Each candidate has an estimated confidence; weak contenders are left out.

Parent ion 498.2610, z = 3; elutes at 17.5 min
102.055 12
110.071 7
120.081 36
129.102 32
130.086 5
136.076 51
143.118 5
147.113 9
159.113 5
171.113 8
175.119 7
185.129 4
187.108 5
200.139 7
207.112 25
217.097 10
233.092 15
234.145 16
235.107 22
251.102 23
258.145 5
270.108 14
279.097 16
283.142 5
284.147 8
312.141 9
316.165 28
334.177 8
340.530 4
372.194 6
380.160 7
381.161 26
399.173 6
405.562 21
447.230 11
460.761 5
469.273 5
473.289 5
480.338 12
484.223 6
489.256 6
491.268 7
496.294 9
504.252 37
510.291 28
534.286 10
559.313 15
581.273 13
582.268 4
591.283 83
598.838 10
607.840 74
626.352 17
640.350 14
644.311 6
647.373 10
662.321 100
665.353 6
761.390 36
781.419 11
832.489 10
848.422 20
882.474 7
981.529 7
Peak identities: 147.113 is y1 +K, 234.145 is y2 +S, 534.286 is y5 +GKD, 647.373 is y6 +L, 832.489 is y8 +GK, 473.289 is y9++ +L, 559.313 is y11++ +GD, 607.840 is y12++ +P, 405.562 is y12+++, 665.353 is y13++ +D, 279.097 is b2 +YD, 129.102 is y1-H2O, 130.086 is y1-NH3, 598.838 is y12-H2O++, 251.102 is a2, 270.108 is int. DPG, 136.076 is immonium Y
Suggested sequence: YDPGDLGKLGKDSK
Match confidence: 0.99
Elemental formula: C65H105N17O23
Calculated monoisotopic mass: 1491.7569 Da
Precursor error: +2.8 ppm
Matched intensity: 31%
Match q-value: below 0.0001
Source protein: Polyphosphate kinase-2-related domain-containing protein (Amuc_0478, B2UNU6)
Position in protein: 32-45
Order not shown by the fragments: G4-D5, G7-K8, G10-D12

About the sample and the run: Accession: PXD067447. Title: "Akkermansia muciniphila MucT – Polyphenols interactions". Species of origin: Akkermansia muciniphila ATCC BAA-835. Sample conditions: strain: MucT (ATCC BAA-835); material: cells; medium: basal medium; treatment: vehicle control; time: 21 h. Proteolysis: trypsin. MS2 spectra: HCD, acquired on Orbitrap Exploris 480.